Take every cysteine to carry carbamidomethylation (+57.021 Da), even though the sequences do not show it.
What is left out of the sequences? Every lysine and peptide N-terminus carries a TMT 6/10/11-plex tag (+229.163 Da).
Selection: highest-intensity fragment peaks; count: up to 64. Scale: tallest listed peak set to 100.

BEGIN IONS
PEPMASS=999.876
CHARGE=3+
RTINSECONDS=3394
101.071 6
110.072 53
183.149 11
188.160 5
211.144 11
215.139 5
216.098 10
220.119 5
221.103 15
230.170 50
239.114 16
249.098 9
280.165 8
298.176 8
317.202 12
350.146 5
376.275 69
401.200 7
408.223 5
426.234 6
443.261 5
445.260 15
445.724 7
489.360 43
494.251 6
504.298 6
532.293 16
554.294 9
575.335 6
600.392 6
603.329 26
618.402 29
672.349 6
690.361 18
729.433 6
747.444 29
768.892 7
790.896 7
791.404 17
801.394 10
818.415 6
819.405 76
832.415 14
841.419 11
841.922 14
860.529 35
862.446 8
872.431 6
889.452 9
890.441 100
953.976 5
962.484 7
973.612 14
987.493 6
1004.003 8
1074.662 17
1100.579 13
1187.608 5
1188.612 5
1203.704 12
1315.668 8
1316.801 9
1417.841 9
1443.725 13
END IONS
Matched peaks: Q immonium at 101.071 | H immonium at 110.072 | internal-PL-CO at 183.149 | internal-PL at 211.144 | internal-TL at 215.139 | internal-QS at 216.098 | internal-HT-H2O at 221.103 | whole tag at 230.170 | internal-HT at 239.114 | internal-PLS-H2O at 280.165 | internal-PLS at 298.176 | b1 at 317.202 | y1 at 376.275 | internal-PLSQ at 426.234 | b2 at 445.260 | y2 at 489.360 | a3 at 504.298 | b3 at 532.293 | internal-PLSQQ at 554.294 | a4 at 575.335 | y3-H2O at 600.392 | b4 at 603.329 | y3 at 618.402 | b5-H2O at 672.349 | b5 at 690.361 | y4-H2O at 729.433 | y4 at 747.444 | b13(2+) at 790.896 | a6 at 791.404 | b6-H2O at 801.394 | b6 at 819.405 | b14-H2O(2+) at 832.415 | b14(2+) at 841.419 | b14(2+)+i at 841.922 | y5 at 860.529 | a7 at 862.446 | b7-H2O at 872.431 | b15-NH3(2+) at 889.452 | b7 at 890.441 | b16-NH3(2+) at 953.976 | b16(2+) at 962.484 | y6 at 973.612 | b8 at 987.493 | b17-H2O(2+) at 1004.003 | y7 at 1074.662 | b9 at 1100.579 | b10 at 1187.608 | b10+i at 1188.612 | y8 at 1203.704 | b11 at 1315.668 | y10 at 1417.841 | b12 at 1443.725
Proposed sequence: SQSASEAPLSQQHTLETLLEEIK, 99%
Calculated monoisotopic mass: 2996.6072 Da; Share of listed intensity explained: 92%; Bond coverage: 22 of 22; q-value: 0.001; Protein match: Isoform D of Coronin-6 (Coro6, Q920M5-4); Taxon: Mus musculus; Precursor neutral mass: 2996.606 Da; Order not shown by the fragments: none

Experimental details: The sample was taken from Mus musculus. The protease here was trypsin. Measured on Q Exactive (HCD).